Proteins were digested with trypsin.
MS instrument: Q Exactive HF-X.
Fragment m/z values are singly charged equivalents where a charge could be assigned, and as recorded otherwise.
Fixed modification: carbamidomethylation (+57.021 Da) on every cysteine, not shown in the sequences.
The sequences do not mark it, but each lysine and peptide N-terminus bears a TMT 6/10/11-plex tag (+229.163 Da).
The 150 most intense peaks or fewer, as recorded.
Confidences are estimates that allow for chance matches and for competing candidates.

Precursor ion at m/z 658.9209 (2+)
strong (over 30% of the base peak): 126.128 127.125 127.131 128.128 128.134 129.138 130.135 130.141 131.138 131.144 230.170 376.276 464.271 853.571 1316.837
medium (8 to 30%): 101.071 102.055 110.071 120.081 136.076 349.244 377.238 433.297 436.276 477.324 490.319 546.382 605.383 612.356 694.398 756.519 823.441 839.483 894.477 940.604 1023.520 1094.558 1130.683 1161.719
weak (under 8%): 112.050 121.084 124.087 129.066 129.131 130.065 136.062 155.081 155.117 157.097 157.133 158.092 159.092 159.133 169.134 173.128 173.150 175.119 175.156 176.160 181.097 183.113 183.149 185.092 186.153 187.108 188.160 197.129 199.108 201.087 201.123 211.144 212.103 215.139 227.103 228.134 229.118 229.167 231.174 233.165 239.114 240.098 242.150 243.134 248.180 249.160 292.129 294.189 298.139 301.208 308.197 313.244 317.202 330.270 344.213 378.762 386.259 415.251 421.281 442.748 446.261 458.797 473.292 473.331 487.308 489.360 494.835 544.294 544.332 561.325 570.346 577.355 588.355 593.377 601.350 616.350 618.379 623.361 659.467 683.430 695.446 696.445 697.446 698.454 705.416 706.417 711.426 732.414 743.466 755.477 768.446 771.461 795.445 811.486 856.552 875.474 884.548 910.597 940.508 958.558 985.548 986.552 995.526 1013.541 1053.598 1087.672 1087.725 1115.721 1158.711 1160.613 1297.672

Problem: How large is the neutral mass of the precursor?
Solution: First m/z − 1.00728, then × 2: 1315.827 Da.

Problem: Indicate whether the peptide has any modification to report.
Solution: Modifications to report: none.

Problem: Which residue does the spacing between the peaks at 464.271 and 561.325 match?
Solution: The peaks are 97.054 apart, matching proline (P) with residue mass 97.053.

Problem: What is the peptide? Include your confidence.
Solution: FSPPLLGK [almost certain, 98%]

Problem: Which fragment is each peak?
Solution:
  120.081 Imm-F
  121.084 Imm-F M+1
  126.128 reporter ion
  127.125 reporter ion
  127.131 reporter ion
  128.128 reporter ion
  128.134 reporter ion
  129.131 reporter ion
  129.138 reporter ion
  130.135 reporter ion
  130.141 reporter ion
  131.138 reporter ion
  131.144 reporter ion
  230.170 tag ion
  231.174 tag ion M+1
  308.197 internal PPL
  349.244 a1
  376.276 y1
  377.238 b1
  378.762 y5^2
  421.281 internal PPLL
  433.297 y2
  436.276 a2
  446.261 b2-H2O
  464.271 b2
  546.382 y3
  561.325 b3
  743.466 a5
  756.519 y5
  771.461 b5
  853.571 y6
  856.552 a6
  884.548 b6
  940.604 y7
  1316.837 precursor

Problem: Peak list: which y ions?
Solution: y1, y2, y3, y5, y6 and y7.

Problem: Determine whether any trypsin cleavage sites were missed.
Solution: It has none.

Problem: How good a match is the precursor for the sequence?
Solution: theoretical_mz=658.9208; error=+0.2 ppm.

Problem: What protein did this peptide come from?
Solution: Cytochrome P450 4X1 (CYP4X1, Q8N118), residues 116 to 123.